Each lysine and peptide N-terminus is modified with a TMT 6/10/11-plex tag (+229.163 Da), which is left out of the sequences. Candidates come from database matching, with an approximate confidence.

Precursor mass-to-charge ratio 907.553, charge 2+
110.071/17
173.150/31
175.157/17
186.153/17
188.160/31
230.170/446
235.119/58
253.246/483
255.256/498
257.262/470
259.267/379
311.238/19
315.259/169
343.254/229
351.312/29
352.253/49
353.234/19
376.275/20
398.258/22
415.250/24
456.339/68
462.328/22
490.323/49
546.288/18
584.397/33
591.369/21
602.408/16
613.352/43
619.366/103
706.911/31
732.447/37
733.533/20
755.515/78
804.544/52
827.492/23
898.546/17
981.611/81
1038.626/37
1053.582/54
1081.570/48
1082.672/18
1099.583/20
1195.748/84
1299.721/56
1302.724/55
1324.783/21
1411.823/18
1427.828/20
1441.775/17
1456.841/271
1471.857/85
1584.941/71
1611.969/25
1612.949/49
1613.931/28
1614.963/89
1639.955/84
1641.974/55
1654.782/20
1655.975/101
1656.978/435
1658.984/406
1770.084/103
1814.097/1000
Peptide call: LFEITPEKK with a sodium ion in place of a proton (+21.982 Da); the site is not settled (40%)
Precursor neutral mass: 1813.091 Da
Peak annotations: {"parent": 1814.097, "tag ion": 230.170, "b1": 343.254, "a1": 315.259, "b3": 619.366, "y8": 1471.857, "y6": 1195.748, "y4": 981.611, "a7": 1053.582, "b2": 490.323, "b7": 1081.570, "b4": 732.447, "a2": 462.328, "y7": 1324.783, "a3": 591.369, "y2": 733.533, "y1": 376.275, "parent-H2O++": 898.546}

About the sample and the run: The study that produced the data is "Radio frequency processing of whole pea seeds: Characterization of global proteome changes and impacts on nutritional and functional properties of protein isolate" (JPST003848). The sample derives from Lathyrus oleraceus subsp. oleraceus. Sample details: material: seed protein isolate. Proteins were digested with trypsin. Acquisition was done on Q Exactive.